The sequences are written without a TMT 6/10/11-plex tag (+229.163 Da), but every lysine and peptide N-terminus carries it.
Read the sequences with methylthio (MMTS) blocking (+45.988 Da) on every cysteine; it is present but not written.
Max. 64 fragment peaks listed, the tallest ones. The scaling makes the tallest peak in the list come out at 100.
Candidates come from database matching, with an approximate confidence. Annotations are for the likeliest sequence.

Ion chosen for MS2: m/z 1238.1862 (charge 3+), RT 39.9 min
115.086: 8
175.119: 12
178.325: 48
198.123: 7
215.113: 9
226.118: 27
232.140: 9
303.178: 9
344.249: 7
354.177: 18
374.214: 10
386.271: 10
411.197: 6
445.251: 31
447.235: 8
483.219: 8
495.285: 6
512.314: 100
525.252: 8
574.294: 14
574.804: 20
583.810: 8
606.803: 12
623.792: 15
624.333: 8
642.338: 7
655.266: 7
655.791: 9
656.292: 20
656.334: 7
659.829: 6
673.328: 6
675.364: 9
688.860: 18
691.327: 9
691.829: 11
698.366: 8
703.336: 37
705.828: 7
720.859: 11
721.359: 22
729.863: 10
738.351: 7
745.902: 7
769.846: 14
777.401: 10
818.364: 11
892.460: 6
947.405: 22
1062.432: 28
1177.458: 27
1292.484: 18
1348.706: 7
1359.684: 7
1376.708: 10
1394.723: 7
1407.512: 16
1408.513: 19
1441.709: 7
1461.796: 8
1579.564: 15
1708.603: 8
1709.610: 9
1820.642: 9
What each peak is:
175.119 y1
232.140 y2
303.178 y3
374.214 y4
445.251 y5
574.294 y6
703.336 y7
818.364 y8
947.405 y9
1062.432 y10
1177.458 y11
1292.484 y12
1407.512 y13
1579.564 y15
1708.603 y16
386.271 b1
354.177 b4++
411.197 b6++
525.252 b8++
655.791 b10++
769.846 b12++
215.113 y2-NH3
512.314 b3-H3PO4
606.803 b10-H3PO4++
656.334 b11-H3PO4++
720.859 b12-H3PO4++
777.401 b13-H3PO4++
198.123 int. PQ-CO
226.118 int. PQ
483.219 int. PQQE
655.266 int. PQQEGD
1408.513 y13 M+1
1709.610 y16 M+1
Plausible peptides:
1. RGS[Phospho]PGGVEM[Oxidation]NVELPQQEGDDDDDEDEEAAAGR: 99%
Bonds covered: 21 of 31
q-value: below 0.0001
From protein: BLOC-1-related complex subunit 6 (Borcs6, Q9D6W8)
Residues: 128-159
Species: Mus musculus
Measured neutral mass: 3711.537 Da

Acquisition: The sample analysed here came from Mus musculus. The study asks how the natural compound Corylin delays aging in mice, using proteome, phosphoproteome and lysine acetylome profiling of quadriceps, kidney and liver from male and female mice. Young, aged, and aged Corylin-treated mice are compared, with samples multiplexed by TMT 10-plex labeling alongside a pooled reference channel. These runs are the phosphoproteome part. Recorded for this sample: strain: C57BL/6J; material: quadriceps muscle; extract: TiO2 phosphopeptide enrichment (acetyl-lysine flow-through); sex: female; mixed groups: young, aged, aged + Corylin, pooled reference. The peptides result from digestion with trypsin. What were the spectra measured on? Orbitrap Fusion Lumos.